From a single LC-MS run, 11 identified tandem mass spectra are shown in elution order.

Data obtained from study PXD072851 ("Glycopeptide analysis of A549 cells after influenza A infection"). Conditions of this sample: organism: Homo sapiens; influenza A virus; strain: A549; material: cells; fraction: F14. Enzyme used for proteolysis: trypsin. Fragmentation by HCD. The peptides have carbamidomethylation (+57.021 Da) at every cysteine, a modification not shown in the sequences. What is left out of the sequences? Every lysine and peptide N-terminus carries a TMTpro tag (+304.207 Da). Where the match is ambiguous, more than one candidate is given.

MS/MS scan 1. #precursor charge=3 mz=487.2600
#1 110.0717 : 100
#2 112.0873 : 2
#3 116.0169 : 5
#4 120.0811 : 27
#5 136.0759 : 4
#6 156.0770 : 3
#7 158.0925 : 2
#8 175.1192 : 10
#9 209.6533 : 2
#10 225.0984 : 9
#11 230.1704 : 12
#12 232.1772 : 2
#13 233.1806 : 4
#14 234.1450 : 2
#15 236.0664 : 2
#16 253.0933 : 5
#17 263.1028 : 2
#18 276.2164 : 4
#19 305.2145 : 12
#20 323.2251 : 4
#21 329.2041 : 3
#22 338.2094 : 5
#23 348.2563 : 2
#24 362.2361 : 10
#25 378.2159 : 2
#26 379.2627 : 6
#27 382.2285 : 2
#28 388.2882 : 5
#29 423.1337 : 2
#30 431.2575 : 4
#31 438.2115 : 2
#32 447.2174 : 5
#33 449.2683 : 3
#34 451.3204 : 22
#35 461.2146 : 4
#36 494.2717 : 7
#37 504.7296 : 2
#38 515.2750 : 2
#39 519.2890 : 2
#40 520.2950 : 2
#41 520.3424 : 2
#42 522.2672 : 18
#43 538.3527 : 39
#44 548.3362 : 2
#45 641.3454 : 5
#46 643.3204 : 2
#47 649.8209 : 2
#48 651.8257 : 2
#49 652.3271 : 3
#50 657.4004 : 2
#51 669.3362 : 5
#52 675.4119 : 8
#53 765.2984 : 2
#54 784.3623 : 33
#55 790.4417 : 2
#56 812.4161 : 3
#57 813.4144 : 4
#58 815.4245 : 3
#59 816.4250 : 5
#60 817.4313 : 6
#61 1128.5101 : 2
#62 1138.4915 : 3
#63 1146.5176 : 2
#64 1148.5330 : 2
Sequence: GCFDHSK via the M+1 peak, probability 99%
PTMs: only the fixed ones
Molecular formula: C51[13C]14H101N13[15N]4O18S
Matched intensity: 70%
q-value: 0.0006
Protein match: Surfeit locus protein 1 (SURF1, Q15526)
Identified fragments: y1 = 451.3204, y2 = 538.3527, y3 = 675.4119, y3++ = 338.2094, y4 = 790.4417, b1 = 362.2361, b2 = 522.2672, b3 = 669.3362, b4 = 784.3623, b5++ = 461.2146, b6++ = 504.7296, y2-H2O = 520.3424, y3-H2O = 657.4004, y3-H2O++ = 329.2041, a2 = 494.2717, a3 = 641.3454, internal HS = 225.0984, internal DH = 253.0933, internal FD = 263.1028, internal CFD = 423.1337, H immonium = 110.0717, F immonium = 120.0811, whole tag = 305.2145

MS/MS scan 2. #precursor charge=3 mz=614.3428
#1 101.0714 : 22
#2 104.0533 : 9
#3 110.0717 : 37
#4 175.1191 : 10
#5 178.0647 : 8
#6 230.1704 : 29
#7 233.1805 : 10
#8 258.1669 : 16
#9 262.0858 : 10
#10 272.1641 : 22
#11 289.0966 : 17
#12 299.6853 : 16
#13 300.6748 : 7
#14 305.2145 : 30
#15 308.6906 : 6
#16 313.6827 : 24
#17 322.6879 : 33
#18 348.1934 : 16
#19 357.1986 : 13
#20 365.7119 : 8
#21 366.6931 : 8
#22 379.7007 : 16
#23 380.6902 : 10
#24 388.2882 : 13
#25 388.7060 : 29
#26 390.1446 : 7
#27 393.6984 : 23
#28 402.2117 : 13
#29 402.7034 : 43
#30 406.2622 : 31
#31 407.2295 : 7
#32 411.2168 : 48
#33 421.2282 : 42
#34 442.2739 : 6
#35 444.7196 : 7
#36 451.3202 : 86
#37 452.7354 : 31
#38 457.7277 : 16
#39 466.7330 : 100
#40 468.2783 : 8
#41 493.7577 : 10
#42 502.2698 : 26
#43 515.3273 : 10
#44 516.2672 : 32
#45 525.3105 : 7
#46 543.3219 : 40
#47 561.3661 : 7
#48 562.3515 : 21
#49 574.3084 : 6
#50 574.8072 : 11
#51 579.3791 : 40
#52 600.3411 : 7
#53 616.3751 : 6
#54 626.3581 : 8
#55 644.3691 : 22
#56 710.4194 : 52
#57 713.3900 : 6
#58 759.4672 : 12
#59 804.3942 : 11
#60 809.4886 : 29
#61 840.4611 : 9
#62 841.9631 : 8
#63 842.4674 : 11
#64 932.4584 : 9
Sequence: THTCQVVMQK via the M+1 peak, probability 99%
PTMs: only the fixed ones
Molecular formula: C66[13C]14H136N18[15N]4O22S2
Matched intensity: 62%
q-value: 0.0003
Protein match: Zinc finger protein 280D (ZNF280D, Q6N043)
Identified fragments: y1 = 451.3202, y2 = 579.3791, y3 = 710.4194, y4 = 809.4886, b1 = 406.2622, b2 = 543.3219, b2++ = 272.1641, b3 = 644.3691, b3++ = 322.6879, b4 = 804.3942, b4++ = 402.7034, b5 = 932.4584, b5++ = 466.7330, b6++ = 516.2672, y2-H2O = 561.3661, y2-NH3 = 562.3515, b2-H2O = 525.3105, b3-H2O = 626.3581, b3-H2O++ = 313.6827, b4-H2O++ = 393.6984, b5-H2O++ = 457.7277, a2 = 515.3273, a3 = 616.3751, internal TC = 262.0858, internal CQ = 289.0966, internal TCQ = 390.1446, Q immonium = 101.0714, M immonium = 104.0533, H immonium = 110.0717, whole tag = 305.2145

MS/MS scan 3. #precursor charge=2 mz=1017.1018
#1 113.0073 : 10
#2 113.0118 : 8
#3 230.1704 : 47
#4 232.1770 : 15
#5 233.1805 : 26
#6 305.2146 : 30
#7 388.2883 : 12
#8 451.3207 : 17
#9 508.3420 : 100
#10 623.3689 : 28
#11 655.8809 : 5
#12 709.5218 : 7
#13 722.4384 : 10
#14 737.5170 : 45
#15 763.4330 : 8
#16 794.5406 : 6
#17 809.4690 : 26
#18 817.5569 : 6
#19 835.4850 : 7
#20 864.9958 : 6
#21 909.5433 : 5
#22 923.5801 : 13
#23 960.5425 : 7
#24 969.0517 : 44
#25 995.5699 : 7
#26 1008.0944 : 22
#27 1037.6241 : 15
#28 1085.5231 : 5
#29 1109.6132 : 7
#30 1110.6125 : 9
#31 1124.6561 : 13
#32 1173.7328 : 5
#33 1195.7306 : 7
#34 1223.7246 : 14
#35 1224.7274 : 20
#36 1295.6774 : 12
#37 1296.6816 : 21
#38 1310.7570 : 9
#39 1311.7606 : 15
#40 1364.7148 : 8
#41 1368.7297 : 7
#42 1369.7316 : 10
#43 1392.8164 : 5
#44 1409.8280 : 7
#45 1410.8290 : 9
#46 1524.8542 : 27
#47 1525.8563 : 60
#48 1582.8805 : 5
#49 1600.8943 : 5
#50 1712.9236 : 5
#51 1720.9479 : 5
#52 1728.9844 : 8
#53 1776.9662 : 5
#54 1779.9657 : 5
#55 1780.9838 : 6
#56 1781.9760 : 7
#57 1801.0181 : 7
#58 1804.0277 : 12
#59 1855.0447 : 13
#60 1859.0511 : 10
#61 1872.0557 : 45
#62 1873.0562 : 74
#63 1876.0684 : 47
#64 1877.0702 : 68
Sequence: KGENSVSVDGK via the M+1 peak, probability 99%
PTMs: only the fixed ones
Molecular formula: C69[13C]21H153N17[15N]6O28
Matched intensity: 48%
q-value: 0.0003
Protein match: AP-3 complex subunit delta-1 (AP3D1, O14617)
Identified fragments: y1 = 451.3207, y2 = 508.3420, y3 = 623.3689, y4 = 722.4384, y5 = 809.4690, y7 = 995.5699, y8 = 1109.6132, y10 = 1295.6774, b1 = 737.5170, b2 = 794.5406, b3 = 923.5801, b4 = 1037.6241, b5 = 1124.6561, b6 = 1223.7246, b7 = 1310.7570, b7++ = 655.8809, b8 = 1409.8280, b9 = 1524.8542, a1 = 709.5218, a6 = 1195.7306, whole tag = 305.2146, y8 13C = 1110.6125, b6 13C = 1224.7274, y10 13C = 1296.6816, b7 13C = 1311.7606, b8 13C = 1410.8290, b9 13C = 1525.8563

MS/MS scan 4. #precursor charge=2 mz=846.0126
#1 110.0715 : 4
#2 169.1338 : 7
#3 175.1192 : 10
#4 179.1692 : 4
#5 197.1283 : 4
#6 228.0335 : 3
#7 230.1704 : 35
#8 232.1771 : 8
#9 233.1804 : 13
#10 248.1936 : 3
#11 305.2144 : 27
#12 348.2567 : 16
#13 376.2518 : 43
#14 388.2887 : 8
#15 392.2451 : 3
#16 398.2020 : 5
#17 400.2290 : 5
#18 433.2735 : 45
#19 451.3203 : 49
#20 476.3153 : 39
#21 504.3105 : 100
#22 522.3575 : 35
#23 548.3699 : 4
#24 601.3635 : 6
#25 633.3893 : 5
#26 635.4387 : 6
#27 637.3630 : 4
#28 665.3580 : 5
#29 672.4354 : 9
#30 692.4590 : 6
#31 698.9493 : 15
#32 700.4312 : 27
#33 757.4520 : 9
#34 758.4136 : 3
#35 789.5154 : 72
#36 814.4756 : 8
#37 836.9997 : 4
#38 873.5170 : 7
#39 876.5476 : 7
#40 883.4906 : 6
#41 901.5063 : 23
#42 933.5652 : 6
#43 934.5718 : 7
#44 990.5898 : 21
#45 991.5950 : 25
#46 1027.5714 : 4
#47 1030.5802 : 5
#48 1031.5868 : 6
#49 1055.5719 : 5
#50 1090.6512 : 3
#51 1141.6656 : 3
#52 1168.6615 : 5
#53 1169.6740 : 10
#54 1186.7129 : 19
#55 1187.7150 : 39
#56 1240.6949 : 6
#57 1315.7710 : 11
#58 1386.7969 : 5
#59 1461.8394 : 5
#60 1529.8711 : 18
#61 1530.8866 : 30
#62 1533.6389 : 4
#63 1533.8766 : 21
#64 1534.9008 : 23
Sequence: AGAPVGGSPGLAK via the M+1 peak, probability 99%
PTMs: only the fixed ones
Molecular formula: C63[13C]14H130N16[15N]4O21
Matched intensity: 71%
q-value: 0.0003
Protein match: Helicase SRCAP (SRCAP, Q6ZRS2)
Identified fragments: y1 = 451.3203, y2 = 522.3575, y3 = 635.4387, y4 = 692.4590, y5 = 789.5154, y6 = 876.5476, y7 = 933.5652, y8 = 990.5898, y10 = 1186.7129, b1 = 376.2518, b2 = 433.2735, b3 = 504.3105, b4 = 601.3635, b5 = 700.4312, b6 = 757.4520, b7 = 814.4756, b8 = 901.5063, b10 = 1055.5719, b11 = 1168.6615, b8-H2O = 883.4906, a1 = 348.2567, a3 = 476.3153, a5 = 672.4354, a8 = 873.5170, p-NH3++ = 836.9997, internal PV-CO = 169.1338, internal PV = 197.1283, internal PVGGS = 398.2020, whole tag = 305.2144, y7 13C = 934.5718, y8 13C = 991.5950, b11 13C = 1169.6740, y10 13C = 1187.7150

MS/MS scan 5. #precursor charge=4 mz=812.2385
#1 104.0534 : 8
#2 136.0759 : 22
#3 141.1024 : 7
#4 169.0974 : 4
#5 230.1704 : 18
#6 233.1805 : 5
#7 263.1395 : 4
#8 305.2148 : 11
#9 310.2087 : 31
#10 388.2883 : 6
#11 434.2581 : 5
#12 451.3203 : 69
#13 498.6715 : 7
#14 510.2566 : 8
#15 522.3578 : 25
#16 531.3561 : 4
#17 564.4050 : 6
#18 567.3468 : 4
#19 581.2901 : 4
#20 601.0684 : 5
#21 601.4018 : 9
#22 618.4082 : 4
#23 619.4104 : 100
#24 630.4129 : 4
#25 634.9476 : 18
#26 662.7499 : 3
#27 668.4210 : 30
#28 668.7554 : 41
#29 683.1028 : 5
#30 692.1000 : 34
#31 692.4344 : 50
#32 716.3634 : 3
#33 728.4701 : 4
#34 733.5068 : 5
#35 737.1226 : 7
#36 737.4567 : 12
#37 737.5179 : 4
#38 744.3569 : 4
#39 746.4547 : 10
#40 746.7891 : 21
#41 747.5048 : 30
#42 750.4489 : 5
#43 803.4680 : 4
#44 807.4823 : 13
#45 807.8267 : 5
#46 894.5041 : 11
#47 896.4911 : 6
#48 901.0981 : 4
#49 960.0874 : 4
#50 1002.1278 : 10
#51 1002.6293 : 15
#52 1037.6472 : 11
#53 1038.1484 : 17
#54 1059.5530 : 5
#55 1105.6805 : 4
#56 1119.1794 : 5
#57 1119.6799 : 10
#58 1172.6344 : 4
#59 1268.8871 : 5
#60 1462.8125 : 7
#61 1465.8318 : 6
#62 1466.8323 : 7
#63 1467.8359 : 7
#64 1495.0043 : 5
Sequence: KVKPQPPLSDAYLSGMPAK via the M+2 peak, probability 99%
PTMs: only the fixed ones
Molecular formula: C124[13C]28H251N27[15N]8O38S
Matched intensity: 78%
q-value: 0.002
Protein match: Large proline-rich protein BAG6 (BAG6, P46379)
Identified fragments: y1 = 451.3203, y2 = 522.3578, y3 = 619.4104, y3++ = 310.2087, y4 = 750.4489, y6 = 894.5041, b1 = 737.5179, b3 = 1268.8871, b3++ = 634.9476, b5++ = 747.5048, b5+++ = 498.6715, b8++ = 901.0981, b8+++ = 601.0684, b10++ = 1002.1278, b10+++ = 668.4210, b11++ = 1037.6472, b11+++ = 692.1000, b12++ = 1119.1794, b12+++ = 746.4547, y3-H2O = 601.4018, internal PA-CO = 141.1024, internal PA = 169.0974, internal PPLSD = 510.2566, internal PPLSDA = 581.2901, M immonium = 104.0534, Y immonium = 136.0759, whole tag = 305.2148, b10+++ 13C = 668.7554, b11+++ 13C = 692.4344, b12+++ 13C = 746.7891, b10++ 13C = 1002.6293, b11++ 13C = 1038.1484, b12++ 13C = 1119.6799

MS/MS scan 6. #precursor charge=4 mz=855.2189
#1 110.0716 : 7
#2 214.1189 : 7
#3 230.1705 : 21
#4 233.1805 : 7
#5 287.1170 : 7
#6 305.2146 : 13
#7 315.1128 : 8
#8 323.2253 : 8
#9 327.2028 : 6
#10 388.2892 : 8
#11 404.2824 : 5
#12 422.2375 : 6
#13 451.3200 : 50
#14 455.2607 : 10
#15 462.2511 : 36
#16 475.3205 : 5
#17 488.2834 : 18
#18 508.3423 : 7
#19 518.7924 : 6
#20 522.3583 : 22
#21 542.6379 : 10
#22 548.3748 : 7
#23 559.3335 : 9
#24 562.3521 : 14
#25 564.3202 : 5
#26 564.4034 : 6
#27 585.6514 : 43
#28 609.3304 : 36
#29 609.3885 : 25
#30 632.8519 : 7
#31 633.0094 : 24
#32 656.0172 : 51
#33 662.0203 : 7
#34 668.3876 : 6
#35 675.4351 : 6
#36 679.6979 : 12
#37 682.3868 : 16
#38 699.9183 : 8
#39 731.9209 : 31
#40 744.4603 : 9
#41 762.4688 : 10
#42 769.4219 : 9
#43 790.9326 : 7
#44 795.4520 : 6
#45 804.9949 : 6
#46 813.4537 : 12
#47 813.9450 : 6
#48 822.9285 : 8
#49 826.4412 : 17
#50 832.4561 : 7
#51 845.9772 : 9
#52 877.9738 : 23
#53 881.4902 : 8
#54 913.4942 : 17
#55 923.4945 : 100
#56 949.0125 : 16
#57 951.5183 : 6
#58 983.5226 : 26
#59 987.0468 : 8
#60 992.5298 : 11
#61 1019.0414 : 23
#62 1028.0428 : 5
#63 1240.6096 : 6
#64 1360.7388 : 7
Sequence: NKHEM[Oxidation]VVYEAASAIVNLPGCSAK via the M+1 peak, probability 99%
PTMs: oxidation on M5
Molecular formula: C131[13C]21H249N33[15N]6O44S2
Matched intensity: 70%
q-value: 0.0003
Protein match: Coatomer subunit gamma-1 (COPG1, Q9Y678)
Identified fragments: y1 = 451.3200, y2 = 522.3583, y3 = 609.3885, y4 = 769.4219, y5 = 826.4412, y6 = 923.4945, y6++ = 462.2511, y7++ = 518.7924, b4++ = 559.3335, b5++ = 632.8519, b5+++ = 422.2375, b6++ = 682.3868, b6+++ = 455.2607, b7++ = 731.9209, b7+++ = 488.2834, b8++ = 813.4537, b8+++ = 542.6379, b9++ = 877.9738, b9+++ = 585.6514, b10++ = 913.4942, b10+++ = 609.3304, b11++ = 949.0125, b11+++ = 633.0094, b12++ = 992.5298, b12+++ = 662.0203, b13++ = 1028.0428, b12-H2O++ = 983.5226, b13-H2O++ = 1019.0414, internal VN = 214.1189, internal PGC = 315.1128, internal IVN = 327.2028, H immonium = 110.0716, whole tag = 305.2146

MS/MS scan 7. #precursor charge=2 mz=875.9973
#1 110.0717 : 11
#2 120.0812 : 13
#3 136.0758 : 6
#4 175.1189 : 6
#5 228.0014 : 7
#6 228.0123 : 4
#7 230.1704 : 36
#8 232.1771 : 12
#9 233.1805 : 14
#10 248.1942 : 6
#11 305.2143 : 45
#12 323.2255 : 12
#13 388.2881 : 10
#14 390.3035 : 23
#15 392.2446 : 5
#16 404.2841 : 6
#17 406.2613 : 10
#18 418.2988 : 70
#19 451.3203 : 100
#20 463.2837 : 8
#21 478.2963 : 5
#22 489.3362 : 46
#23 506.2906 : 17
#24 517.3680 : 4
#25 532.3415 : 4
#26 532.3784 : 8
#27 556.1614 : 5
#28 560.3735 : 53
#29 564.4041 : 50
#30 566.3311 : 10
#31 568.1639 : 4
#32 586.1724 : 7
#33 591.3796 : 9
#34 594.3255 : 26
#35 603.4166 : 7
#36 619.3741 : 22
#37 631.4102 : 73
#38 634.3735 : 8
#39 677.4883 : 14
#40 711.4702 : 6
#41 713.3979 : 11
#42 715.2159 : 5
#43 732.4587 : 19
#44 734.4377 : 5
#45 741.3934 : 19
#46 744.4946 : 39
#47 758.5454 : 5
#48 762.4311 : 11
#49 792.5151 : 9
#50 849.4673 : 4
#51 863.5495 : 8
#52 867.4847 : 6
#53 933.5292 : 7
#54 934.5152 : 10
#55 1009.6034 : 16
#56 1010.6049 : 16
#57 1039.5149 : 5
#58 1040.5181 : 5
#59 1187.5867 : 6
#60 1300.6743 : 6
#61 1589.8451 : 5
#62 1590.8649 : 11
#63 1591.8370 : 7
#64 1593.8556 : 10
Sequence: TGMFPSNFIK via the M+1 peak, probability 99%
PTMs: only the fixed ones
Molecular formula: C69[13C]14H130N14[15N]4O20S
Matched intensity: 33%
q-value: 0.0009
Protein match: SH3 domain-containing kinase-binding protein 1 (SH3KBP1, Q96B97)
Identified fragments: y1 = 451.3203, y2 = 564.4041, y3 = 711.4702, y6 = 1009.6034, b1 = 406.2613, b2 = 463.2837, b3 = 594.3255, b4 = 741.3934, b7 = 1039.5149, a3 = 566.3311, a4 = 713.3979, F immonium = 120.0812, whole tag = 305.2143, y6 13C = 1010.6049, b7 13C = 1040.5181

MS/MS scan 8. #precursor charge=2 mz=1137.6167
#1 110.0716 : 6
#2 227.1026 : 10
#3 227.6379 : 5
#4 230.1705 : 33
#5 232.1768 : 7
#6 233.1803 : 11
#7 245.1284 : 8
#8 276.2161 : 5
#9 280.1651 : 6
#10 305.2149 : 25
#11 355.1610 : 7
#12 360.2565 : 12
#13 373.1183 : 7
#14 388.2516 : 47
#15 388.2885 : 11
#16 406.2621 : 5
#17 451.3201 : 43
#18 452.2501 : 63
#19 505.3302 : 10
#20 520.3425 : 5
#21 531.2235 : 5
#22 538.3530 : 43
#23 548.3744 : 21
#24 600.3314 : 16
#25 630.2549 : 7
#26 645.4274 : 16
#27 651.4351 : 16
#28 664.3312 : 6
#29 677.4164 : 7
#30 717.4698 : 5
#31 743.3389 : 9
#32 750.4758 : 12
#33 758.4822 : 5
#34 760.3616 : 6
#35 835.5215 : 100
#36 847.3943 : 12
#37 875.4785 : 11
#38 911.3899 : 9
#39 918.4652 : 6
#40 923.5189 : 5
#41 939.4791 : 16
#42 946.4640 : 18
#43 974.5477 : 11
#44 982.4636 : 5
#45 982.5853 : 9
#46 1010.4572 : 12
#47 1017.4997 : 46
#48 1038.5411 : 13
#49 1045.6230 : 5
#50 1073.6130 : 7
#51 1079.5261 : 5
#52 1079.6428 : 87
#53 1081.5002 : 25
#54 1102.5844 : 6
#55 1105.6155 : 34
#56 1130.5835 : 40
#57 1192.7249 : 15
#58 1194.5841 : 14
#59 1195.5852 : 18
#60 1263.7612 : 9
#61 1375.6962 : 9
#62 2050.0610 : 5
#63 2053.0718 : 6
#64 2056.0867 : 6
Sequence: M[Oxidation]PDCSVALPFPSISK via the M+1 peak, probability 99%
PTMs: oxidation on M1
Molecular formula: C89[13C]14H167N19[15N]4O29S2
Matched intensity: 62%
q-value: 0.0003
Protein match: Mediator of DNA damage checkpoint protein 1 (MDC1, Q14676)
Identified fragments: y1 = 451.3201, y2 = 538.3530, y3 = 651.4351, y5 = 835.5215, y6 = 982.5853, y7 = 1079.6428, y8 = 1192.7249, y9 = 1263.7612, b1 = 452.2501, b3 = 664.3312, b5 = 911.3899, b6 = 1010.4572, b7 = 1081.5002, b8 = 1194.5841, y2-H2O = 520.3425, b3-CH4SO = 600.3314, b4-CH4SO = 760.3616, b5-CH4SO = 847.3943, b6-CH4SO = 946.4640, b7-CH4SO = 1017.4997, b8-CH4SO = 1130.5835, a6 = 982.4636, internal PF = 245.1284, internal PDC = 373.1183, internal PDCSVA = 630.2549, whole tag = 305.2149, b8 13C = 1195.5852

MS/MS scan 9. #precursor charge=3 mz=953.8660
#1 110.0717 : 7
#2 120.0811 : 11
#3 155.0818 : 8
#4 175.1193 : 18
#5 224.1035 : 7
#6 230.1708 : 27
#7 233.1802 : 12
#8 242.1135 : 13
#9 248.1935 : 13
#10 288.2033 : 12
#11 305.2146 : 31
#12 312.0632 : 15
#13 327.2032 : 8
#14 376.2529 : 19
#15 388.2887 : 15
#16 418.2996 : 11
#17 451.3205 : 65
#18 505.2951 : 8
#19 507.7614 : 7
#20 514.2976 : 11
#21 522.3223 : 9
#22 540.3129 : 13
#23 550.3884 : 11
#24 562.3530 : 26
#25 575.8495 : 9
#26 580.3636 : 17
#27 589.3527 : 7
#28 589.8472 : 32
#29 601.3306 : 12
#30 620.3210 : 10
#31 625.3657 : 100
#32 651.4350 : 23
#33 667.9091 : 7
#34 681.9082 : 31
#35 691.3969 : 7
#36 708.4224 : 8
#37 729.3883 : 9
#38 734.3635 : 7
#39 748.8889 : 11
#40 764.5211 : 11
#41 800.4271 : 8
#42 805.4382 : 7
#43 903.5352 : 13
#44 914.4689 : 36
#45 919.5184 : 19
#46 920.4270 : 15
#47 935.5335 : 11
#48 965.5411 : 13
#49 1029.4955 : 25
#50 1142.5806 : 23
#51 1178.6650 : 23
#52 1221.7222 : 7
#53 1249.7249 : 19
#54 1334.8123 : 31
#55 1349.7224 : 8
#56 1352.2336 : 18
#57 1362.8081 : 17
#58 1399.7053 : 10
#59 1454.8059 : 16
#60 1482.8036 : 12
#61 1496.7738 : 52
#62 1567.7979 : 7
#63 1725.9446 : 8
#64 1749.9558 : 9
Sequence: GRPYTLSVALPGSILDNAQSPELR via the M+1 peak, probability 99%
PTMs: only the fixed ones
Molecular formula: C120[13C]7H209N33[15N]2O39
Matched intensity: 49%
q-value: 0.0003
Protein match: 28S rRNA (uridine-N(3))-methyltransferase (SPOUT1, Q5T280)
Identified fragments: y1 = 175.1193, y2 = 288.2033, y4 = 514.2976, y5 = 601.3306, y6 = 729.3883, y7 = 800.4271, y8 = 914.4689, y9 = 1029.4955, y10 = 1142.5806, y14 = 1496.7738, y14++ = 748.8889, y15++ = 805.4382, b7++ = 540.3129, b8++ = 589.8472, b9 = 1249.7249, b9++ = 625.3657, b10 = 1362.8081, b10++ = 681.9082, a9 = 1221.7222, a10 = 1334.8123, internal PG = 155.0818, internal PGS-H2O = 224.1035, internal PGS = 242.1135, whole tag = 305.2146

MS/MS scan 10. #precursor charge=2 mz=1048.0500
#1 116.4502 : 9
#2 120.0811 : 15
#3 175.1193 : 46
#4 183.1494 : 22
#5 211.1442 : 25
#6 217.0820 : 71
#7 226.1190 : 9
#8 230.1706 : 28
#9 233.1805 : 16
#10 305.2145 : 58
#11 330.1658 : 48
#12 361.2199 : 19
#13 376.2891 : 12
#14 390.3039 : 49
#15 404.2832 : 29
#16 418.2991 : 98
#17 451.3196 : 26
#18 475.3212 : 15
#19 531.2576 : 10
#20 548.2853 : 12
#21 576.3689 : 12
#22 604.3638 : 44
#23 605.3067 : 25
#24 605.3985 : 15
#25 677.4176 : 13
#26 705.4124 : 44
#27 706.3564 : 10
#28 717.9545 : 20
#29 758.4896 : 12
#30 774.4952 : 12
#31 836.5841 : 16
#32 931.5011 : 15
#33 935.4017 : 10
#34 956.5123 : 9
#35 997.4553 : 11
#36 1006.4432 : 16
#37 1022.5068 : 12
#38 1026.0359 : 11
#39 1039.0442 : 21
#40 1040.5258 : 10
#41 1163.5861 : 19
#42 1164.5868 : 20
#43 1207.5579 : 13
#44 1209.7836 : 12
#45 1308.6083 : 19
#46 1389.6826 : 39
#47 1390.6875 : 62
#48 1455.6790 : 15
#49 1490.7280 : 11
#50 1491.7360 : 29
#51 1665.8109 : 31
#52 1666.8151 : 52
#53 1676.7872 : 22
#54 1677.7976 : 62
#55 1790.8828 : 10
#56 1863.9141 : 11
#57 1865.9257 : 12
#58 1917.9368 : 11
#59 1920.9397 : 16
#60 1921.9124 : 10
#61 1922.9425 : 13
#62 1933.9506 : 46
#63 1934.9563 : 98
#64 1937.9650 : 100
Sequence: IGETPELCALTGPFER via the M+1 peak, probability 99%
PTMs: only the fixed ones
Molecular formula: C86[13C]7H149N21[15N]2O29S
Matched intensity: 45%
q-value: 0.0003
Protein match: tRNA wybutosine-synthesizing protein 4 (LCMT2, O60294)
Identified fragments: y1 = 175.1193, y4 = 548.2853, y5 = 605.3067, y6 = 706.3564, y10 = 1163.5861, y12 = 1389.6826, y13 = 1490.7280, y15 = 1676.7872, b1 = 418.2991, b2 = 475.3212, b3 = 604.3638, b4 = 705.4124, b6 = 931.5011, y4-NH3 = 531.2576, a1 = 390.3039, a3 = 576.3689, a4 = 677.4176, p-NH3++ = 1039.0442, F immonium = 120.0811, whole tag = 305.2145, y10 13C = 1164.5868, y12 13C = 1390.6875, y13 13C = 1491.7360, y15 13C = 1677.7976

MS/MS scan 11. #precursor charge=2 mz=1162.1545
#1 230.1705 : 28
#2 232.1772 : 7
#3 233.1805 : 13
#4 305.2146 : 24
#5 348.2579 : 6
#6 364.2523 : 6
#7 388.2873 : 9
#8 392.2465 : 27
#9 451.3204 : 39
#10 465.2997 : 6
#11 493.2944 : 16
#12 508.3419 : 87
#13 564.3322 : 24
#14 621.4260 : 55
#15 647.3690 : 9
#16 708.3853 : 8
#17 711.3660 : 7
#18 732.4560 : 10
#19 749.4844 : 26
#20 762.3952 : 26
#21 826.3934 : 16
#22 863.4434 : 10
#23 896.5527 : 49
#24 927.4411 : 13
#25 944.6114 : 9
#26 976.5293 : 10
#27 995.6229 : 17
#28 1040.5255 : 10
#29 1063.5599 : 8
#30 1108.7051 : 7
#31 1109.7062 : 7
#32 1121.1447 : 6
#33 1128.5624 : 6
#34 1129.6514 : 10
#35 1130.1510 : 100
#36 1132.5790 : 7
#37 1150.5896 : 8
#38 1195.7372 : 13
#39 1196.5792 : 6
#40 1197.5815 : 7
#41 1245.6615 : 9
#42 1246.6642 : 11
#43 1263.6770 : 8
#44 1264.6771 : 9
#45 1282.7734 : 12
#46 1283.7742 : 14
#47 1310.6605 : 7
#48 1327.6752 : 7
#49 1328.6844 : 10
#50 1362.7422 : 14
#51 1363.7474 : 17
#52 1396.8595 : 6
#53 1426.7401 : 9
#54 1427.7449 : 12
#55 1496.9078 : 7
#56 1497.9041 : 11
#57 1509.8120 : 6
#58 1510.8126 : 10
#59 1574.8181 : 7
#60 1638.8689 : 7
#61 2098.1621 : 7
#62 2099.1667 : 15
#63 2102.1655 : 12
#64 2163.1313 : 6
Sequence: STAM[Oxidation]DTLSSLVFQLGK via the M+1 peak, probability 99%
PTMs: oxidation on M4
Molecular formula: C90[13C]14H174N20[15N]4O32S
Matched intensity: 81%
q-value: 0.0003
Protein match: Serine/threonine-protein kinase mTOR (MTOR, P42345)
Identified fragments: y1 = 451.3204, y2 = 508.3419, y3 = 621.4260, y4 = 749.4844, y5 = 896.5527, y6 = 995.6229, y7 = 1108.7051, y8 = 1195.7372, y9 = 1282.7734, y11 = 1496.9078, b1 = 392.2465, b2 = 493.2944, b3 = 564.3322, b4 = 711.3660, b5 = 826.3934, b6 = 927.4411, b7 = 1040.5255, b10 = 1327.6752, b11 = 1426.7401, y4-NH3 = 732.4560, b4-CH4SO = 647.3690, b5-CH4SO = 762.3952, b6-CH4SO = 863.4434, b7-CH4SO = 976.5293, b8-CH4SO = 1063.5599, b9-CH4SO = 1150.5896, b9-H2O = 1196.5792, b10-CH4SO = 1263.6770, b11-CH4SO = 1362.7422, b12-CH4SO = 1509.8120, a1 = 364.2523, a2 = 465.2997, p-CH4SO++ = 1129.6514, whole tag = 305.2146, y7 13C = 1109.7062, p-CH4SO++ 13C = 1130.1510, b9-H2O 13C = 1197.5815, b10-CH4SO 13C = 1264.6771, y9 13C = 1283.7742, b10 13C = 1328.6844, b11-CH4SO 13C = 1363.7474, b11 13C = 1427.7449, y11 13C = 1497.9041, b12-CH4SO 13C = 1510.8126